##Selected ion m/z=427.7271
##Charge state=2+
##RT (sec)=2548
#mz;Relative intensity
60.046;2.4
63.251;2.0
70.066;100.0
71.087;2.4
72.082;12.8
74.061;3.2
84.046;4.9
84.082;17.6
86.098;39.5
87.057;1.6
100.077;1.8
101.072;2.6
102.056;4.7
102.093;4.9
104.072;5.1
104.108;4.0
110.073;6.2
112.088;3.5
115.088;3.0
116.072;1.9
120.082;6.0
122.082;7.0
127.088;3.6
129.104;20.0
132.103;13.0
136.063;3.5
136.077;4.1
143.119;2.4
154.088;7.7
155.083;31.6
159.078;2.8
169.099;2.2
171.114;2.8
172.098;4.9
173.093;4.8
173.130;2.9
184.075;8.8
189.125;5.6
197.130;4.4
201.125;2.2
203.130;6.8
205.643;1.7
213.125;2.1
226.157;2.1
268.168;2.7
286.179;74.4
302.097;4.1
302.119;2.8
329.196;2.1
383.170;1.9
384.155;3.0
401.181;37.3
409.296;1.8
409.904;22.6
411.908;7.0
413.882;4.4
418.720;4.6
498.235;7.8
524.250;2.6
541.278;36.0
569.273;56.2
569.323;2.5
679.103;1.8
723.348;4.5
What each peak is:
ion	m/z
imm P	70.066
imm E-H2O	84.046
imm L/I	86.098
imm E	102.056
imm R-NH3	112.088
internal PG-CO	127.088
y1	132.103
internal PG	155.083
internal PA	169.099
y2-H2O	171.114
y2	189.125
y3-H2O	268.168
y3	286.179
b3-H2O	383.170
b3-NH3	384.155
b3	401.181
parent-H2O++	418.720
b4	498.235
a5	541.278
b5	569.273
b7	723.348
Putative peptide: REDPAPGL 99%
Monoisotopic mass: 853.4294 Da
Error: +12.0 ppm
Share of listed intensity explained: 67%
Backbone bonds with an ion: 5 of 7
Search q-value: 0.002
Source protein: E3 ubiquitin-protein ligase Jade-2 (JADE2, Q9NQC1)
Taxon: Homo sapiens
Observed mass: 853.440 Da
Stretches of unproven order: R1-D3

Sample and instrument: Organism: Homo sapiens. Sample details: strain: HAP1; material: cultured cells; extract: HLA class I immunopeptides (W6/32 immunoprecipitation). Protease digestion: not performed. Mass spectrometer Q Exactive HF, fragmentation HCD.